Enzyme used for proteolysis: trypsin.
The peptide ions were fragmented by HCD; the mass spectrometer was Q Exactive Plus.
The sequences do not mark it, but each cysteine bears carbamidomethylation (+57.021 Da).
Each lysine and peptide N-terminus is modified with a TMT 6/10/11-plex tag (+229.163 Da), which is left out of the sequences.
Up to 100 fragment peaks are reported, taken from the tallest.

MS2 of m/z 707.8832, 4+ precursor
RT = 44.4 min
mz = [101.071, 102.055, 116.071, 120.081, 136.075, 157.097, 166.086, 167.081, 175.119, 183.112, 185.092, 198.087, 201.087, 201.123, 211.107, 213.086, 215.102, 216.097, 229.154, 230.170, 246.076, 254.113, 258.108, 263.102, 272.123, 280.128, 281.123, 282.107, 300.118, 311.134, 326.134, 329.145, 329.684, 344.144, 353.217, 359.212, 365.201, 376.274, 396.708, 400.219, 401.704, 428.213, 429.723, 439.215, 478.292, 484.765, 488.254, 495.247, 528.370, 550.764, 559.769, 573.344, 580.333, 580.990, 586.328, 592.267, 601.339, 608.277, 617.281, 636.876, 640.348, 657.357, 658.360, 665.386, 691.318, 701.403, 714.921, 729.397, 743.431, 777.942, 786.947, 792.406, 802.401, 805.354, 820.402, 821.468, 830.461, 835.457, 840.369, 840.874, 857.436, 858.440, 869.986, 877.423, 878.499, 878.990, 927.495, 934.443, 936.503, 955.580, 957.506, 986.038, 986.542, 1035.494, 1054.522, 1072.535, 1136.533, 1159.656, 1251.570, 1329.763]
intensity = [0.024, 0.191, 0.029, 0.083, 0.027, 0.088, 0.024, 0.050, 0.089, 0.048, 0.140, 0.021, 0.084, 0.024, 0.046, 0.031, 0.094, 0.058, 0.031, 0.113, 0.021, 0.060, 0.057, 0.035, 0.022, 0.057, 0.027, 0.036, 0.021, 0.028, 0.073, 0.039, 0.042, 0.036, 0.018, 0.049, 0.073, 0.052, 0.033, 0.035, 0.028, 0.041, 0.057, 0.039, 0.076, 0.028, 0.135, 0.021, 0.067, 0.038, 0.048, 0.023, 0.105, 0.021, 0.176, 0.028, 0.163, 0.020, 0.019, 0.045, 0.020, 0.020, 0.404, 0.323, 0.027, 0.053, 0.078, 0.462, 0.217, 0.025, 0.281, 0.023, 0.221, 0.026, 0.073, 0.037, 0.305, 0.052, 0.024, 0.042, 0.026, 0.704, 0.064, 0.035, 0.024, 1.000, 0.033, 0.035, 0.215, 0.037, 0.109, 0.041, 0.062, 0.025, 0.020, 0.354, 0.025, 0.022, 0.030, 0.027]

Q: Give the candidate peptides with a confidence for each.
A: EELGAEVDPSSGVGIKPICAWR (confident)

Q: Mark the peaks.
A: 102.055 = immonium E; 157.097 = GV internal; 167.081 = PS-H2O internal; 175.119 = y(1); 185.092 = PS internal; 201.087 = AE internal; 213.086 = DP internal; 215.102 = VD internal; 230.170 = tag ion; 254.113 = PSS-H2O internal; 258.108 = GAE internal; 272.123 = PSS internal; 282.107 = DPS-H2O internal; 300.118 = DPS internal; 326.134 = EVD-H2O internal; 329.145 = PSSG internal; 344.144 = EVD internal; 359.212 = b(1); 401.704 = y(6)²⁺; 428.213 = PSSGV internal; 488.254 = b(2); 528.370 = GIK internal; 573.344 = a(3); 580.333 = y(7)²⁺; 586.328 = y(14)³⁺; 592.267 = y(4); 601.339 = b(3); 636.876 = y(8)²⁺; 640.348 = b(4)-H2O; 658.360 = b(4); 665.386 = y(9)²⁺; 701.403 = a(5); 714.921 = y(10)²⁺; 729.397 = b(5); 743.431 = y(11)²⁺; 777.942 = y(12)-H2O²⁺; 786.947 = y(12)²⁺; 802.401 = y(6); 830.461 = y(13)²⁺; 858.440 = b(6); 869.986 = y(14)-H2O²⁺; 878.990 = y(14)²⁺; 927.495 = y(15)-H2O²⁺; 936.503 = y(15)²⁺; 957.506 = b(7); 986.038 = y(16)²⁺; 986.542 = y(16)²⁺ 13C; 1054.522 = b(8)-H2O; 1072.535 = b(8); 1159.656 = y(7); 1329.763 = y(9)